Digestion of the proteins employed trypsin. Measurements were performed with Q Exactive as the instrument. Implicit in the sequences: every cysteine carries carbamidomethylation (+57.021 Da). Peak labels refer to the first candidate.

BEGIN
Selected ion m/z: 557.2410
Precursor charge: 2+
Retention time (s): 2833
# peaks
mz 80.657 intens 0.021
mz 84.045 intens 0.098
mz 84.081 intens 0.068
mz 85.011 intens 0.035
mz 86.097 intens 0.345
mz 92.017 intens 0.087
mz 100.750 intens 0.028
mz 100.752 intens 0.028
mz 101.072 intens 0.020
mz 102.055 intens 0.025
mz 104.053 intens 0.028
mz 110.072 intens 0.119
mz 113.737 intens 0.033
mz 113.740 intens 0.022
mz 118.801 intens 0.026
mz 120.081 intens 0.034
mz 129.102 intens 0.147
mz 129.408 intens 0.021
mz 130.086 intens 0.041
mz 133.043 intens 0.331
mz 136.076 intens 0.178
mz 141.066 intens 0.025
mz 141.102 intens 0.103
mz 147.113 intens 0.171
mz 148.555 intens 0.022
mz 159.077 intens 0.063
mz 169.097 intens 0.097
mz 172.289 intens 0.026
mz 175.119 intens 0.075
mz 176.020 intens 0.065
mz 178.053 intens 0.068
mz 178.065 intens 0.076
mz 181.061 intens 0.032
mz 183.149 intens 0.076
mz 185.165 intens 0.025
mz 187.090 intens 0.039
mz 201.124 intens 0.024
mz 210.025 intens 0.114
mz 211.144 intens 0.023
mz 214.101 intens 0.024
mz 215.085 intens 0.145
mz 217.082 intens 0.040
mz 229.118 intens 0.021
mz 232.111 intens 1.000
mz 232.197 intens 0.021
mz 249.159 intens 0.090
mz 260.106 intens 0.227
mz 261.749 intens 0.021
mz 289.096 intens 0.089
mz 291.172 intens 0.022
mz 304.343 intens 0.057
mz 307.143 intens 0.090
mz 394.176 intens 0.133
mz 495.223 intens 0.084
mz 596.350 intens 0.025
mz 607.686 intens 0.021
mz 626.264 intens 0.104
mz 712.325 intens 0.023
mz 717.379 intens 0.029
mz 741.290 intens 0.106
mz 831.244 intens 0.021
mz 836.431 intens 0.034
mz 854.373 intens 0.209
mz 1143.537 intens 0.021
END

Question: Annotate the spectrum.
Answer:
* 147.113 = y1 +K
* 307.143 = y2 +C
* 394.176 = y3 +S
* 495.223 = y4 +T
* 626.264 = y5 +M
* 741.290 = y6 +D
* 854.373 = y7 +L
* 260.106 = b2 +CV
* 129.102 = y1-H2O
* 130.086 = y1-NH3
* 133.043 = a1
* 232.111 = a2
* 201.124 = LD-CO internal
* 229.118 = LD internal
* 84.081 = Imm-K-NH3
* 86.097 = Imm-L/I
* 104.053 = Imm-M

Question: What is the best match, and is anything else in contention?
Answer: {"CVLDMTSCK": 0.99}

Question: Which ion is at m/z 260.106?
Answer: m/z 260.106 is b2: the first 2 residues (CV), charge 1+.